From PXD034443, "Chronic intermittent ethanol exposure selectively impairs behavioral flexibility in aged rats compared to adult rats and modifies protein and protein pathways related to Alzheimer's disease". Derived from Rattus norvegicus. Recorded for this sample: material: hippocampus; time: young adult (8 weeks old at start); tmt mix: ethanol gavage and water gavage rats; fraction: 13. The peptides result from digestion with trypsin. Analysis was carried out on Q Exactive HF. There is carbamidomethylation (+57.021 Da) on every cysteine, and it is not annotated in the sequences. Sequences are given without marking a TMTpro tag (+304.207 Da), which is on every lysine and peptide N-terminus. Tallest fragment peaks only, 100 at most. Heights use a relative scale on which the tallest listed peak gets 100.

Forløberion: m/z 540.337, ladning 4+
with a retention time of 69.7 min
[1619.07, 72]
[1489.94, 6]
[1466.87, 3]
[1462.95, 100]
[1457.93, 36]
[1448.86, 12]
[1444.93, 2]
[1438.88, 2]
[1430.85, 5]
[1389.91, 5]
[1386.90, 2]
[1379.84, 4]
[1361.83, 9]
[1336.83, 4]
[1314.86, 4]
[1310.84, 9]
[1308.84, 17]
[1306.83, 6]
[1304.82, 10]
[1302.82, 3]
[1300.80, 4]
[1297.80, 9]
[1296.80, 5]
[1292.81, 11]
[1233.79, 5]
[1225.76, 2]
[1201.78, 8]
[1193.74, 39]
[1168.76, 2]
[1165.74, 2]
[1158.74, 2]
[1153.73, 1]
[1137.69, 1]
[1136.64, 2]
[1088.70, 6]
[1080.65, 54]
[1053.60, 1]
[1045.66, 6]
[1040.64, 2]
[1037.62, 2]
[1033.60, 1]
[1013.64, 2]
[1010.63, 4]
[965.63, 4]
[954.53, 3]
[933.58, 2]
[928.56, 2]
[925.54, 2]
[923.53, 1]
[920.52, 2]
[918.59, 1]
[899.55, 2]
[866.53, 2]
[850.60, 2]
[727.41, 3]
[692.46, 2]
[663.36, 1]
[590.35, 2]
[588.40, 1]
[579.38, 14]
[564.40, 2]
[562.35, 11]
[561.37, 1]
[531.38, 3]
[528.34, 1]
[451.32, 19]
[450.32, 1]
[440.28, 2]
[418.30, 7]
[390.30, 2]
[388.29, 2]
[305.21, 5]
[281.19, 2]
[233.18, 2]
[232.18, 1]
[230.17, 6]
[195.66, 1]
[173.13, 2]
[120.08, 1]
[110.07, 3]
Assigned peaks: 451.32 (y1 +K) | 579.38 (y2 +Q) | 692.46 (y3 +L) | 866.53 (y5 +SS) | 418.30 (b1 +I) | 850.60 (b2 +K) | 965.63 (b3 +D) | 1080.65 (b4 +D) | 1193.74 (b5 +I) | 1292.81 (b6 +V) | 1379.84 (b7 +S) | 1466.87 (b8 +S) | 561.37 (y2-H2O) | 562.35 (y2-NH3) | 1361.83 (b7-H2O) | 1448.86 (b8-H2O) | 390.30 (a1) | 1165.74 (a5) | 1438.88 (a8) | 663.36 (internal KDD) | 305.21 (cleaved tag)
Best match: IKDDIVSSLQK
Certainty: near certain
Modified residues: only the fixed ones; Calculated mass: 2157.3191 Da; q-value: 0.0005; Neutral mass: 2157.319 Da; Order not fixed by the main ion series: none